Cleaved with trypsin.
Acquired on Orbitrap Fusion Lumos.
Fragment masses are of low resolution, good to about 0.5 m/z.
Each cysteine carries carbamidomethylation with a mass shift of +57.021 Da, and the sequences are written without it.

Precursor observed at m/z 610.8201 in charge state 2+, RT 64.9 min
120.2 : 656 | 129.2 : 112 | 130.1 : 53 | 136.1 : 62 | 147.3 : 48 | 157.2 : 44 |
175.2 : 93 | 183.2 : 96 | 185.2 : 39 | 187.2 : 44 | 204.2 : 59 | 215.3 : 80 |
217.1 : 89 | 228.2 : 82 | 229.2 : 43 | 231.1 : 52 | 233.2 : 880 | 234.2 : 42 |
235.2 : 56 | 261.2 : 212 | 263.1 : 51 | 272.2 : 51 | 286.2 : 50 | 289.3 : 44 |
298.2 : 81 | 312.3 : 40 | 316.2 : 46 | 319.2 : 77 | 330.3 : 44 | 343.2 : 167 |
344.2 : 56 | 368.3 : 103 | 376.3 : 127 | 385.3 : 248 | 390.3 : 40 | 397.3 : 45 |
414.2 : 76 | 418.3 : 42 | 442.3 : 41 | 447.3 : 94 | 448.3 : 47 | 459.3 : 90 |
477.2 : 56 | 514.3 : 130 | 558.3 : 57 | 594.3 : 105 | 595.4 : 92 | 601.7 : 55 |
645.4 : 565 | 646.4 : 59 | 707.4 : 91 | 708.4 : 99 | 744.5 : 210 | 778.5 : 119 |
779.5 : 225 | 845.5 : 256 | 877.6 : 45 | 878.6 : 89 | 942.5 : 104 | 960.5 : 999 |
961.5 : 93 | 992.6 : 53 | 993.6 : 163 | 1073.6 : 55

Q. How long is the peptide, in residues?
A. The peptide has 10 residues.

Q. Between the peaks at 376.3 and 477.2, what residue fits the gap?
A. A residue mass of 101.0, that of threonine (T), matches the observed gap of 100.9.

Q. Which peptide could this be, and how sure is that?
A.
* FIDTVMEPLR - 99%

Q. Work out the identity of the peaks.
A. y1-H2O = 157.2, y1 = 175.2, a2 = 233.2, b2 = 261.2, y3-NH3 = 368.3, b3 = 376.3, y3 = 385.3, b4-H2O = 459.3, b4 = 477.2, y4 = 514.3, b5-H2O = 558.3, y5 = 645.4, y5 iso1 = 646.4, b6 = 707.4, y6 = 744.5, y7 = 845.5, y8-H2O = 942.5, y8 = 960.5, y8 iso1 = 961.5, y9 = 1073.6